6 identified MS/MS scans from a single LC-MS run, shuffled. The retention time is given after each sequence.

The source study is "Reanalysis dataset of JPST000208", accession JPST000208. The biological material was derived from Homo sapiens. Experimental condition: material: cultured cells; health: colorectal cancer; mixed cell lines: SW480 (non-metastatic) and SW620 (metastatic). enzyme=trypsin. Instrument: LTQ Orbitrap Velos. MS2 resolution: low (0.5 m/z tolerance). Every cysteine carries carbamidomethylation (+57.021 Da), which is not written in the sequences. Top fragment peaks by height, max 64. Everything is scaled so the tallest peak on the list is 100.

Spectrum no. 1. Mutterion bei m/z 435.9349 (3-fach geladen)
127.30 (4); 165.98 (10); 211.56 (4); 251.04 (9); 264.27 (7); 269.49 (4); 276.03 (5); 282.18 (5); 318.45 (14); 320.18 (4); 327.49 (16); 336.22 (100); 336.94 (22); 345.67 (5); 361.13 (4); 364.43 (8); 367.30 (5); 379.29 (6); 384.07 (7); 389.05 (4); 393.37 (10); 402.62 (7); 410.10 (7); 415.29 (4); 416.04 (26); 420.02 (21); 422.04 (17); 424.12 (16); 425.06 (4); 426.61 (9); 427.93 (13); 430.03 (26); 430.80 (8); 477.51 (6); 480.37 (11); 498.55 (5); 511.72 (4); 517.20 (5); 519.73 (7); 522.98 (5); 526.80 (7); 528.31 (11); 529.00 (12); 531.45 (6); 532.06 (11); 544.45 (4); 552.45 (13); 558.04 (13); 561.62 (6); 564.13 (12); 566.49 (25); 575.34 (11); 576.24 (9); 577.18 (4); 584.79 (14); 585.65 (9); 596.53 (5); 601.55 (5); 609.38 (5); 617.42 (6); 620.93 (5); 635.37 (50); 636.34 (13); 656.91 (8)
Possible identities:
  HLIRDIINRR	99%
Matched peaks:
127.30 (4) (?); 165.98 (10) (?); 211.56 (4) (?); 251.04 (9) (b2); 264.27 (7) (?); 269.49 (4) (?); 276.03 (5) (?); 282.18 (5) (?); 318.45 (14) (b5^2+); 320.18 (4) (?); 327.49 (16) (?); 336.22 (100) (a3 or y5^2+); 336.94 (22) (?); 345.67 (5) (?); 361.13 (4) (?); 364.43 (8) (?); 367.30 (5) (?); 379.29 (6) (?); 384.07 (7) (?); 389.05 (4) (?); 393.37 (10) (?); 402.62 (7) (?); 410.10 (7) (?); 415.29 (4) (?); 416.04 (26) (?); 420.02 (21) (?); 422.04 (17) (?); 424.12 (16) (?); 425.06 (4) (?); 426.61 (9) (?); 427.93 (13) (?); 430.03 (26) (precursor-H2O^3+); 430.80 (8) (?); 477.51 (6) (?); 480.37 (11) (?); 498.55 (5) (?); 511.72 (4) (?); 517.20 (5) (?); 519.73 (7) (?); 522.98 (5) (?); 526.80 (7) (?); 528.31 (11) (y8^2+); 529.00 (12) (?); 531.45 (6) (?); 532.06 (11) (?); 544.45 (4) (?); 552.45 (13) (?); 558.04 (13) (?); 561.62 (6) (?); 564.13 (12) (?); 566.49 (25) (b9^2+); 575.34 (11) (?); 576.24 (9) (?); 577.18 (4) (?); 584.79 (14) (y9^2+); 585.65 (9) (?); 596.53 (5) (?); 601.55 (5) (?); 609.38 (5) (?); 617.42 (6) (?); 620.93 (5) (?); 635.37 (50) (b5); 636.34 (13) (b5 isotope); 656.91 (8) (?)
tR = 27.0 min

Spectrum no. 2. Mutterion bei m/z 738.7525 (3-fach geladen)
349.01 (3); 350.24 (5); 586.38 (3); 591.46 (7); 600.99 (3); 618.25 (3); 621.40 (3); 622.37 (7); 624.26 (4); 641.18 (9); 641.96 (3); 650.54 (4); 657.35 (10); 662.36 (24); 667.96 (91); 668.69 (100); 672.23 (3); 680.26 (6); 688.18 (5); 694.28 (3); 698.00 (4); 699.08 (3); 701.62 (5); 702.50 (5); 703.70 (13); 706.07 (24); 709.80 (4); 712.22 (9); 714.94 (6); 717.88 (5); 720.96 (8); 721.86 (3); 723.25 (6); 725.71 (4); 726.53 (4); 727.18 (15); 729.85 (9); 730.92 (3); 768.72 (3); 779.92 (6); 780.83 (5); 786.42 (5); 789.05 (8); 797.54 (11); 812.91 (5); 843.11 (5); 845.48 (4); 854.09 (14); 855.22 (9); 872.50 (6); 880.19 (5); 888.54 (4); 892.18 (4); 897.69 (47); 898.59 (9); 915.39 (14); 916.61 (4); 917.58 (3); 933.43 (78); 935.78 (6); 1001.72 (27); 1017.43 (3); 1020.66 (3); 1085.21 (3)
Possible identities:
  VLHASLQSVVHKEESLGPKR	99%
Matched peaks:
349.01 (3) (?); 350.24 (5) (b3); 586.38 (3) (b11^2+); 591.46 (7) (?); 600.99 (3) (?); 618.25 (3) (?); 621.40 (3) (b6); 622.37 (7) (?); 624.26 (4) (?); 641.18 (9) (?); 641.96 (3) (?); 650.54 (4) (?); 657.35 (10) (y6); 662.36 (24) (?); 667.96 (91) (y18^3+); 668.69 (100) (?); 672.23 (3) (?); 680.26 (6) (?); 688.18 (5) (?); 694.28 (3) (?); 698.00 (4) (?); 699.08 (3) (?); 701.62 (5) (?); 702.50 (5) (?); 703.70 (13) (?); 706.07 (24) (b13-H2O^2+ or y19^3+); 709.80 (4) (?); 712.22 (9) (?); 714.94 (6) (b13^2+); 717.88 (5) (?); 720.96 (8) (?); 721.86 (3) (?); 723.25 (6) (?); 725.71 (4) (?); 726.53 (4) (?); 727.18 (15) (?); 729.85 (9) (?); 730.92 (3) (?); 768.72 (3) (?); 779.92 (6) (?); 780.83 (5) (?); 786.42 (5) (y7); 789.05 (8) (?); 797.54 (11) (y14^2+); 812.91 (5) (?); 843.11 (5) (?); 845.48 (4) (?); 854.09 (14) (y15^2+); 855.22 (9) (?); 872.50 (6) (?); 880.19 (5) (?); 888.54 (4) (?); 892.18 (4) (?); 897.69 (47) (y16^2+); 898.59 (9) (?); 915.39 (14) (y8); 916.61 (4) (?); 917.58 (3) (?); 933.43 (78) (y17^2+); 935.78 (6) (?); 1001.72 (27) (y18^2+); 1017.43 (3) (?); 1020.66 (3) (b19^2+); 1085.21 (3) (?)
tR = 36.1 min

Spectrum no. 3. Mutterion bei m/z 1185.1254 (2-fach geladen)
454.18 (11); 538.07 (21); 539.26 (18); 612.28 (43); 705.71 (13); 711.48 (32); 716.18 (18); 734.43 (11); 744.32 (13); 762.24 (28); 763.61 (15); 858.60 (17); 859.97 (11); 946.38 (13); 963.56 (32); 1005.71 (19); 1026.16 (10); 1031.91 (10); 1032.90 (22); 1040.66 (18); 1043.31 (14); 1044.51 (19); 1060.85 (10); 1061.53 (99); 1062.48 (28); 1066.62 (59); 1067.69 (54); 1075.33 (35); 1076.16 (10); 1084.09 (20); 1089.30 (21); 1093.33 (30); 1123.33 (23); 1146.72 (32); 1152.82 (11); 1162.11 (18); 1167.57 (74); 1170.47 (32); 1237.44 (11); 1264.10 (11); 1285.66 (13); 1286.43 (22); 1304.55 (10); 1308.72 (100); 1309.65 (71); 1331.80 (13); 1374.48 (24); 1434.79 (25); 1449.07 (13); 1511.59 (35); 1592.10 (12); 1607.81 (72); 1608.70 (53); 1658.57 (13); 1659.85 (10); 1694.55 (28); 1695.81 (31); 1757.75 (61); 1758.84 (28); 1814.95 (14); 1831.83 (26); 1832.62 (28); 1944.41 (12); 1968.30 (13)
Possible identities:
  AISHEHSPSDLEAHFVPLVKR	99%
Matched peaks:
454.18 (11) (?); 538.07 (21) (b5); 539.26 (18) (?); 612.28 (43) (y5); 705.71 (13) (?); 711.48 (32) (y6); 716.18 (18) (?); 734.43 (11) (?); 744.32 (13) (b7-H2O); 762.24 (28) (b7); 763.61 (15) (?); 858.60 (17) (y7); 859.97 (11) (?); 946.38 (13) (b9); 963.56 (32) (?); 1005.71 (19) (?); 1026.16 (10) (?); 1031.91 (10) (?); 1032.90 (22) (?); 1040.66 (18) (y18-H2O^2+); 1043.31 (14) (b10-H2O); 1044.51 (19) (?); 1060.85 (10) (?); 1061.53 (99) (b10); 1062.48 (28) (b10 isotope); 1066.62 (59) (y9); 1067.69 (54) (?); 1075.33 (35) (?); 1076.16 (10) (?); 1084.09 (20) (y19-H2O^2+); 1089.30 (21) (?); 1093.33 (30) (y19^2+); 1123.33 (23) (?); 1146.72 (32) (?); 1152.82 (11) (?); 1162.11 (18) (?); 1167.57 (74) (?); 1170.47 (32) (?); 1237.44 (11) (?); 1264.10 (11) (?); 1285.66 (13) (?); 1286.43 (22) (?); 1304.55 (10) (?); 1308.72 (100) (y11); 1309.65 (71) (y11 isotope); 1331.80 (13) (?); 1374.48 (24) (b13); 1434.79 (25) (?); 1449.07 (13) (?); 1511.59 (35) (b14); 1592.10 (12) (?); 1607.81 (72) (y14); 1608.70 (53) (y14 isotope); 1658.57 (13) (b15); 1659.85 (10) (?); 1694.55 (28) (?); 1695.81 (31) (?); 1757.75 (61) (b16); 1758.84 (28) (b16 isotope); 1814.95 (14) (y16-NH3); 1831.83 (26) (y16); 1832.62 (28) (?); 1944.41 (12) (?); 1968.30 (13) (?)
tR = 42.9 min

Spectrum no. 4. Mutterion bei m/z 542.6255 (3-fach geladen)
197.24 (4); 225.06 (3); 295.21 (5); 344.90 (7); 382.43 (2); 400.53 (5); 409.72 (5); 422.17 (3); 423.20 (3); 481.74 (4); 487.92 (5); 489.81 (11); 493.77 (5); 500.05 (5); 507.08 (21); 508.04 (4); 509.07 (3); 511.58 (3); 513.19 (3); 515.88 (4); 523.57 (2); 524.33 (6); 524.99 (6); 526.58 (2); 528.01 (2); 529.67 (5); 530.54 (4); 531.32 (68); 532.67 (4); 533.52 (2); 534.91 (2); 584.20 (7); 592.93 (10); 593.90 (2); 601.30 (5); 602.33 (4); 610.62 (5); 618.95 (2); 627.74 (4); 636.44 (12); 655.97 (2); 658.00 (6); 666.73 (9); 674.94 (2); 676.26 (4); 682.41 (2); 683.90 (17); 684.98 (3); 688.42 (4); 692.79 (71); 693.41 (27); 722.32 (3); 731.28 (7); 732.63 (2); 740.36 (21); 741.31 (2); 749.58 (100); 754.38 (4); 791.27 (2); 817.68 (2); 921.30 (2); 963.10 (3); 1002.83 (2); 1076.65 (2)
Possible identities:
  KILSHTEEHKKFE	99%
Matched peaks:
197.24 (4) (?); 225.06 (3) (?); 295.21 (5) (y2); 344.90 (7) (?); 382.43 (2) (?); 400.53 (5) (?); 409.72 (5) (?); 422.17 (3) (?); 423.20 (3) (y3); 481.74 (4) (?); 487.92 (5) (?); 489.81 (11) (?); 493.77 (5) (?); 500.05 (5) (?); 507.08 (21) (?); 508.04 (4) (?); 509.07 (3) (?); 511.58 (3) (?); 513.19 (3) (?); 515.88 (4) (?); 523.57 (2) (?); 524.33 (6) (y8^2+); 524.99 (6) (?); 526.58 (2) (?); 528.01 (2) (?); 529.67 (5) (?); 530.54 (4) (?); 531.32 (68) (?); 532.67 (4) (?); 533.52 (2) (?); 534.91 (2) (?); 584.20 (7) (?); 592.93 (10) (y9^2+); 593.90 (2) (?); 601.30 (5) (?); 602.33 (4) (?); 610.62 (5) (?); 618.95 (2) (?); 627.74 (4) (?); 636.44 (12) (y10^2+); 655.97 (2) (?); 658.00 (6) (?); 666.73 (9) (b11^2+); 674.94 (2) (?); 676.26 (4) (?); 682.41 (2) (?); 683.90 (17) (y11-H2O^2+); 684.98 (3) (?); 688.42 (4) (y5); 692.79 (71) (y11^2+); 693.41 (27) (?); 722.32 (3) (?); 731.28 (7) (?); 732.63 (2) (?); 740.36 (21) (b12^2+ or y12-H2O^2+); 741.31 (2) (?); 749.58 (100) (y12^2+); 754.38 (4) (?); 791.27 (2) (?); 817.68 (2) (?); 921.30 (2) (?); 963.10 (3) (?); 1002.83 (2) (?); 1076.65 (2) (?)
tR = 9.1 min

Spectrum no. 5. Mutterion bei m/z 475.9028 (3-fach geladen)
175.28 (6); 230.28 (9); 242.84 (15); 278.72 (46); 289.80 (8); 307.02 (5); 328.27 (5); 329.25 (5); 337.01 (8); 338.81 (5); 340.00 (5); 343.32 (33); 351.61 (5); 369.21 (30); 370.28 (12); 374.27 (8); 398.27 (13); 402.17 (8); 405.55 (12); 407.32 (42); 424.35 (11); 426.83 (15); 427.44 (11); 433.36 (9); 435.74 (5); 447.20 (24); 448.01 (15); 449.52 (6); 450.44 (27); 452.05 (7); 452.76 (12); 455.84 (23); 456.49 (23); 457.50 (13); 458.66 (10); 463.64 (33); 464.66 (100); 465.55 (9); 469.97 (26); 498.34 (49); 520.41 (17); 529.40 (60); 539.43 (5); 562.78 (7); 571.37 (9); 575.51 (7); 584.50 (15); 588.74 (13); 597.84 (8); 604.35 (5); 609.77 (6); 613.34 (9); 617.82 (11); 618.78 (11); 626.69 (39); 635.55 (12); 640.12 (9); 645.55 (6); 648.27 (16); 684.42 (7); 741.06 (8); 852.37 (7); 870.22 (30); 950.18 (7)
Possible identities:
  RQRDEKDEHGR	99%
Matched peaks:
175.28 (6) (y1); 230.28 (9) (?); 242.84 (15) (?); 278.72 (46) (b4^2+); 289.80 (8) (?); 307.02 (5) (y5^2+); 328.27 (5) (?); 329.25 (5) (?); 337.01 (8) (?); 338.81 (5) (?); 340.00 (5) (?); 343.32 (33) (b5^2+); 351.61 (5) (?); 369.21 (30) (y3); 370.28 (12) (?); 374.27 (8) (?); 398.27 (13) (b6-H2O^2+); 402.17 (8) (?); 405.55 (12) (?); 407.32 (42) (b6^2+); 424.35 (11) (b3-NH3 or y10^3+); 426.83 (15) (y7-H2O^2+); 427.44 (11) (?); 433.36 (9) (?); 435.74 (5) (y7^2+); 447.20 (24) (?); 448.01 (15) (?); 449.52 (6) (?); 450.44 (27) (?); 452.05 (7) (?); 452.76 (12) (?); 455.84 (23) (b7-H2O^2+); 456.49 (23) (?); 457.50 (13) (?); 458.66 (10) (?); 463.64 (33) (?); 464.66 (100) (b7^2+); 465.55 (9) (?); 469.97 (26) (precursor-H2O^3+); 498.34 (49) (y4); 520.41 (17) (b8-H2O^2+); 529.40 (60) (b8^2+); 539.43 (5) (?); 562.78 (7) (?); 571.37 (9) (y9^2+); 575.51 (7) (?); 584.50 (15) (?); 588.74 (13) (b9-H2O^2+); 597.84 (8) (b9^2+); 604.35 (5) (?); 609.77 (6) (?); 613.34 (9) (y5); 617.82 (11) (?); 618.78 (11) (?); 626.69 (39) (b10^2+); 635.55 (12) (y10^2+); 640.12 (9) (?); 645.55 (6) (?); 648.27 (16) (?); 684.42 (7) (?); 741.06 (8) (?); 852.37 (7) (y7-H2O); 870.22 (30) (y7); 950.18 (7) (?)
tR = 4.9 min

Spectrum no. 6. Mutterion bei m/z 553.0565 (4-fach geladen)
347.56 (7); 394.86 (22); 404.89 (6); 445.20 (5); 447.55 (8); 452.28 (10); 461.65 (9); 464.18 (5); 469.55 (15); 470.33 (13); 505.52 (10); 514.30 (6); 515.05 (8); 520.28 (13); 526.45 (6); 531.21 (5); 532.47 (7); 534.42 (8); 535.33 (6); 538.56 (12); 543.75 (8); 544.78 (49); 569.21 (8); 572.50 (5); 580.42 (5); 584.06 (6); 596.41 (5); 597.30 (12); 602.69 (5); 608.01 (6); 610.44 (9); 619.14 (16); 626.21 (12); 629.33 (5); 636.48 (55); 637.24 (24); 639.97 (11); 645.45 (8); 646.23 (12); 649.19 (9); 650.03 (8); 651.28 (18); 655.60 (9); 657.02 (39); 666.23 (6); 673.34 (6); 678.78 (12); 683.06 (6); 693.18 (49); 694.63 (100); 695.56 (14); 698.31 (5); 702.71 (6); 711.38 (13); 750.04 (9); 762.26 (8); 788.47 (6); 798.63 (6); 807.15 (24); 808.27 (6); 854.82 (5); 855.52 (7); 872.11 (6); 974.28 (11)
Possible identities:
  KLNIKDLLSQMHHYNAGVK	99%
Matched peaks:
347.56 (7) (?); 394.86 (22) (y7^2+); 404.89 (6) (?); 445.20 (5) (?); 447.55 (8) (?); 452.28 (10) (b4-NH3); 461.65 (9) (?); 464.18 (5) (?); 469.55 (15) (?); 470.33 (13) (?); 505.52 (10) (?); 514.30 (6) (?); 515.05 (8) (?); 520.28 (13) (?); 526.45 (6) (?); 531.21 (5) (?); 532.47 (7) (?); 534.42 (8) (?); 535.33 (6) (?); 538.56 (12) (y14^3+); 543.75 (8) (?); 544.78 (49) (?); 569.21 (8) (?); 572.50 (5) (?); 580.42 (5) (b5-NH3); 584.06 (6) (?); 596.41 (5) (?); 597.30 (12) (b5); 602.69 (5) (?); 608.01 (6) (?); 610.44 (9) (?); 619.14 (16) (?); 626.21 (12) (?); 629.33 (5) (?); 636.48 (55) (y11^2+); 637.24 (24) (?); 639.97 (11) (?); 645.45 (8) (?); 646.23 (12) (?); 649.19 (9) (?); 650.03 (8) (?); 651.28 (18) (y6); 655.60 (9) (b17^3+); 657.02 (39) (y17^3+); 666.23 (6) (?); 673.34 (6) (?); 678.78 (12) (?); 683.06 (6) (?); 693.18 (49) (y12^2+); 694.63 (100) (y18^3+); 695.56 (14) (?); 698.31 (5) (?); 702.71 (6) (?); 711.38 (13) (b12^2+); 750.04 (9) (?); 762.26 (8) (?); 788.47 (6) (y7); 798.63 (6) (?); 807.15 (24) (y14^2+); 808.27 (6) (?); 854.82 (5) (?); 855.52 (7) (?); 872.11 (6) (?); 974.28 (11) (?)
tR = 55.2 min